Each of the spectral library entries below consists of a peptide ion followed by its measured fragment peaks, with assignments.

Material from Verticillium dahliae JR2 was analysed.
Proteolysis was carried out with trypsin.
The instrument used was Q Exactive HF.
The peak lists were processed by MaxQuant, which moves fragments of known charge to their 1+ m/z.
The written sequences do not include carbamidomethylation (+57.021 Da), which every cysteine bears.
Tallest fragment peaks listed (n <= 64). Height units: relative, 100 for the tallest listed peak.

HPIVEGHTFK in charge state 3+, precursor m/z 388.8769
83.061	5	?
84.045	3	imm. E-H2O
84.082	28	imm. K-NH3
86.097	33	imm. L/I
93.045	3	?
102.055	2	imm. E
110.072	100	imm. H
120.081	19	imm. F
129.103	27	y1-H2O
130.087	14	y1-NH3
136.076	12	?
141.101	2	?
143.119	11	?
147.065	2	?
147.113	16	y1
156.076	2	?
171.113	2	?
173.129	2	?
175.120	13	?
183.113	6	?
183.150	30	int(PI-CO)
185.092	2	?
185.166	3	?
201.123	3	?
211.145	11	int(PI)
219.149	7	?
221.128	3	?
223.063	2	?
235.119	12	b2
238.122	2	?
238.626	6	?
244.165	8	?
266.647	2	y4++
274.185	2	?
294.181	5	y2
299.061	2	?
324.131	2	int(EGH)
330.194	13	b3-H2O
331.676	6	?
339.186	2	?
348.203	8	b3
360.157	3	?
395.227	9	y3
425.181	3	int(EGHT)
427.221	3	b8-H2O++
431.227	2	?
447.272	3	b4
475.244	3	?
476.245	7	?
491.781	5	?
531.281	7	?
575.311	10	?
589.308	9	y5
605.338	2	a6
618.357	7	?
633.335	3	b6
661.342	3	?
662.347	27	?
705.392	6	?
718.349	7	y6
775.435	9	?
799.405	3	y7-H2O
817.422	15	y7
930.502	3	y8
Assignment confidence: 0.99

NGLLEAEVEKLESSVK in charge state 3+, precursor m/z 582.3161
120.081	46	?
126.265	8	?
127.050	9	?
129.103	57	y1-H2O
130.087	12	y1-NH3
134.056	6	?
143.118	12	?
144.077	41	a2
147.113	45	y1
172.072	92	b2
173.092	13	int(EA-CO)
174.598	6	?
180.114	8	?
199.180	35	int(LL-CO)
201.087	33	int(EA)
201.123	9	int(EV-CO)
215.140	30	int(LE-CO)
223.109	9	?
226.118	35	?
227.175	9	int(LL)
229.119	10	int(EV)
240.134	35	?
243.134	51	int(LE)
245.128	13	?
268.129	35	b3-NH3
284.201	8	?
285.156	100	b3
300.156	13	int(AEV)
314.170	12	int(LEA)
330.130	13	int(EAE)
331.457	6	?
361.178	11	?
420.247	15	y4
429.202	9	int(EAEV)
504.609	7	?
549.292	13	y5
567.968	6	?
609.835	33	y11++
623.355	8	?
637.345	13	?
662.371	44	y6
665.341	8	y12-H2O++
674.351	33	y12++
708.996	6	?
730.899	58	y13++
752.394	10	?
774.410	38	?
790.462	46	y7
846.480	14	?
847.477	55	?
918.524	10	?
919.511	79	y8
920.166	9	?
1018.574	33	y9
1147.624	13	y10
1218.653	36	y11
1470.750	8	?
Assignment confidence: 0.99

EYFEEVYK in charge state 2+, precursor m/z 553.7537
84.045	8	imm. E-H2O
84.081	10	imm. K-NH3
86.097	14	?
101.071	5	?
102.056	6	a1
103.055	2	?
110.072	6	?
120.081	100	imm. F
127.087	5	?
129.102	14	y1-H2O
130.086	8	y1-NH3
131.082	5	?
136.076	52	imm. Y
141.066	2	?
143.118	16	?
147.113	18	y1
153.066	2	?
155.082	7	?
159.077	17	?
175.119	4	?
185.165	2	?
186.087	2	?
187.072	19	?
187.108	2	?
187.144	2	?
191.118	2	?
197.129	2	?
202.086	4	?
207.113	7	?
212.103	4	?
214.156	5	?
220.096	2	?
223.182	2	?
229.119	2	int(EV)
240.135	2	?
242.149	2	?
247.108	36	?
249.123	7	int(FE-CO)
258.108	14	?
258.145	6	?
259.093	8	int(EE)
265.118	37	a2
275.102	5	b2-H2O
277.118	17	int(FE)
292.165	4	y2-H2O
293.111	5	b2
310.176	37	y2
340.152	4	int(EEV-H2O)
358.161	5	int(EEV)
394.174	4	?
406.162	16	int(FEE)
409.243	10	y3
422.171	5	b3-H2O
477.236	4	?
505.228	4	int(FEEV)
520.276	5	y4-H2O
538.289	19	y4
547.284	2	?
649.322	8	y5-H2O
667.329	33	y5
799.419	15	?
814.402	27	y6
874.384	5	?
998.475	6	?
Assignment confidence: 0.99

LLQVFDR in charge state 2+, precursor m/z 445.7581
70.066	2	?
73.047	2	?
81.052	2	?
84.045	7	imm. Q-NH3
86.097	100	imm. L/I
91.058	3	?
101.072	17	imm. Q
112.088	2	imm. R-NH3
120.081	9	imm. F
131.118	2	?
149.046	2	?
158.093	2	y1-NH3
167.056	3	?
175.119	39	y1
182.129	2	?
183.113	8	?
199.181	70	a2
200.139	6	int(QV-CO)
210.125	3	?
225.043	2	?
227.176	15	b2
228.134	3	int(QV)
242.149	8	int(LQ)
263.103	2	int(FD)
273.119	6	y2-NH3
286.624	2	?
290.145	11	y2
355.234	3	b3
359.029	25	?
420.189	9	y3-NH3
437.215	35	y3
472.220	2	?
519.245	1	?
536.285	50	y4
646.333	36	y5-H2O
647.318	23	y5-NH3
664.343	64	y5
777.424	15	y6
Assignment confidence: 0.99

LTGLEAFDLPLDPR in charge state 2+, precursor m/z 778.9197
120.081	1	imm. F
136.075	1	?
142.122	1	?
143.118	2	int(GL-CO)
171.113	2	int(GL)
175.119	7	y1
187.144	4	a2
197.128	3	b2-H2O
215.139	5	b2
224.493	1	?
254.149	14	b3-H2O
272.172	100	y2
300.155	1	int(GLE)
326.170	1	int(DLP)
339.238	1	?
357.251	7	a4
371.193	1	int(GLEA)
383.192	1	?
385.244	1	b4
401.203	5	int(TGLE)
472.238	2	?
585.322	1	b6
597.336	12	y5
710.420	14	y6
825.448	10	y7
972.516	9	y8
1043.555	14	y9
1172.591	9	y10
1342.685	3	?
Assignment confidence: 0.99